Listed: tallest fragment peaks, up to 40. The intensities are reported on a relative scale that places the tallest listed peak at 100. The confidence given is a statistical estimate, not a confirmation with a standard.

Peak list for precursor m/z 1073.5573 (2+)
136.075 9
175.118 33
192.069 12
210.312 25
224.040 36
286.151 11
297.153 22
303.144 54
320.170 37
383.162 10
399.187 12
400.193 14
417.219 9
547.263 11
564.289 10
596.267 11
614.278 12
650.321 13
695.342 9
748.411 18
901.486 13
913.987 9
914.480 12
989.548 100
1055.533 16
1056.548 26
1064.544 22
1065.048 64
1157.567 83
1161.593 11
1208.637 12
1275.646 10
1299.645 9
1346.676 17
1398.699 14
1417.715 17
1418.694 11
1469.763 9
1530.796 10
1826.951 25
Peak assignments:
y1 +R	175.118
y4 +FNQ	564.289
y6 +AL	748.411
y9 +AAV	989.548
y11 +GD	1161.593
y12 +N	1275.646
y13 +A	1346.676
y14 +A	1417.715
y15 +L	1530.796
y18 +PAQ	1826.951
y18(2+)	913.987
b2 +YR	320.170
b3 +P	417.219
b11	1157.567
b13 +AA	1299.645
b13(2+)	650.321
b14 +V	1398.699
b15 +A	1469.763
y2-NH3	286.151
y4-NH3	547.263
y8-NH3	901.486
b2-NH3	303.144
b3-NH3	400.193
precursor-H2O(2+)	1064.544
precursor-NH3(2+)	1065.048
internal PAQ	297.153
Y immonium	136.075
Ranking: {"YRPAQLAANGDAAVALFNQR": "very strong, 99%"}
Elemental formula: C94H148N30O28; Monoisotopic mass: 2145.1079 Da; Precursor mass error: -3.7 ppm; Intensity explained: 76%; Cleavages seen: 13 of 19; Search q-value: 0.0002; Stretches of unproven order: Y1-R2, A4-Q5, G10-D11, F17-Q19

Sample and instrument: For digestion, trypsin was used. The instrument used was Q Exactive HF.